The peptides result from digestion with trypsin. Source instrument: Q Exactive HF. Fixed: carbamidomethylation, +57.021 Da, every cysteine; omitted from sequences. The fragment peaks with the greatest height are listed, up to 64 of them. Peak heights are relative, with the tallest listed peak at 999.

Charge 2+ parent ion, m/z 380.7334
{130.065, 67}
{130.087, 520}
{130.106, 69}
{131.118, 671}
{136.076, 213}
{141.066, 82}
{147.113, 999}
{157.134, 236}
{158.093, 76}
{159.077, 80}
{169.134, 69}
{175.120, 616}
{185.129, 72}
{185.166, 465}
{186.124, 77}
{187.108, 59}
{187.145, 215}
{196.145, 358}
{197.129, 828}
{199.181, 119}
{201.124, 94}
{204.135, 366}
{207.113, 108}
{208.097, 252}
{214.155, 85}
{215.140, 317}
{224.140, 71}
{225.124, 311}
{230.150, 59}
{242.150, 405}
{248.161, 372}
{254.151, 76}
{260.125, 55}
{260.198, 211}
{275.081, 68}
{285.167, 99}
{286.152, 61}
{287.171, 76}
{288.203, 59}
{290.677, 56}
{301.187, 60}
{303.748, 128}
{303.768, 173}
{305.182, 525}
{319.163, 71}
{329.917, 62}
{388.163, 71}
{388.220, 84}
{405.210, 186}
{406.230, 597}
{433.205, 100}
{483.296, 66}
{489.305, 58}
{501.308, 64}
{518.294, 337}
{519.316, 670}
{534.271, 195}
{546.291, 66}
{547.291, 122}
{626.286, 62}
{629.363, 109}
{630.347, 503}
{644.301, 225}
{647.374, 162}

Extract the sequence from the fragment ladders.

A precursor at m/z 380.7334 with charge 2+ means a neutral mass of 759.452 Da.

y series read C-terminus first; origin at water plus a proton (19.018):
y1 147.113: +128.095 = K
y2 248.161: +101.048 = T
y3 305.182: +57.021 = G
y4 406.230: +101.048 = T
y5 519.316: +113.086 = L/I
y6 647.374: +128.058 = Q
From the final y ion to the full peptide (MH+): 113.09 = L/I

So the match is LQLTGTK, and its mass works out to 759.449 Da. These steps cannot tell L from I.

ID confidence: almost certain
Identified fragments:
  130.087 y1-NH3+
  141.066 int. TG-H2O
  147.113 y1+
  159.077 int. TG
  187.145 int. LT-CO
  197.129 int. LT-H2O
  214.155 a2+
  215.140 int. LT
  224.140 b2-H2O+
  225.124 b2-NH3+
  230.150 y2-H2O+
  242.150 b2+
  248.161 y2+
  260.125 int. TGT
  287.171 y3-H2O+
  305.182 y3+
  388.220 y4-H2O+
  406.230 y4+
  501.308 y5-H2O+
  519.316 y5+
  629.363 y6-H2O+
  630.347 y6-NH3+
  647.374 y6+